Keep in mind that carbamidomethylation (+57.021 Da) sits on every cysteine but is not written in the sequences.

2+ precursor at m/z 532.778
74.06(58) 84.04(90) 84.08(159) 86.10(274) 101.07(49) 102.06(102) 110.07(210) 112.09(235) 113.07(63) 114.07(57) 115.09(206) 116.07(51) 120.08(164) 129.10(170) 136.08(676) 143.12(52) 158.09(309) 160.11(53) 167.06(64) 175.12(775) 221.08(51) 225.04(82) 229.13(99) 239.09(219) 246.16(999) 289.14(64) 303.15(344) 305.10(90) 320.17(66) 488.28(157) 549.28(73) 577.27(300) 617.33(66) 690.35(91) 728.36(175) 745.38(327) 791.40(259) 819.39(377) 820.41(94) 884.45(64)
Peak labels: y1 (175.12); y2 (246.16); y4 (488.28); y5 (617.33); y6 (745.38); b2 (320.17); b4 (577.27); b4++ (289.14); b5 (690.35); b6 (819.39); y1-NH3 (158.09); y2-NH3 (229.13); y6-NH3 (728.36); y7-NH3 (884.45); b2-NH3 (303.15); a4 (549.28); a6 (791.40); immonium E-H2O (84.04); immonium L/I (86.10); immonium Q (101.07); immonium E (102.06); immonium R-NH3 (112.09); immonium Y (136.08)
Match: YRQELEAR - almost certain
Modifications: none; Calculated mass: 1063.5411 Da; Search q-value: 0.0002; From protein: Chloride channel protein (HYPDE_29773, N0B2A5); Residues: 626-633

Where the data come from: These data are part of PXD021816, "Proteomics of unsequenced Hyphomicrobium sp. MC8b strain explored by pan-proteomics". The sample derives from Hyphomicrobium sp. MC8b. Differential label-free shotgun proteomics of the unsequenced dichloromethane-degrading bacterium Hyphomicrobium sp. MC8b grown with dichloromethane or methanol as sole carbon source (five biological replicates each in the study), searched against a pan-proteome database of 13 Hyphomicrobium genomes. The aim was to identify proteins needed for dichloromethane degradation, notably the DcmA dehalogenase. Conditions of this sample: strain: MC8b; material: cells; medium: mineral minimal medium; time: exponential phase; genome: PRJEB40967. Proteolytic enzyme: trypsin. Data were collected on Q Exactive HF.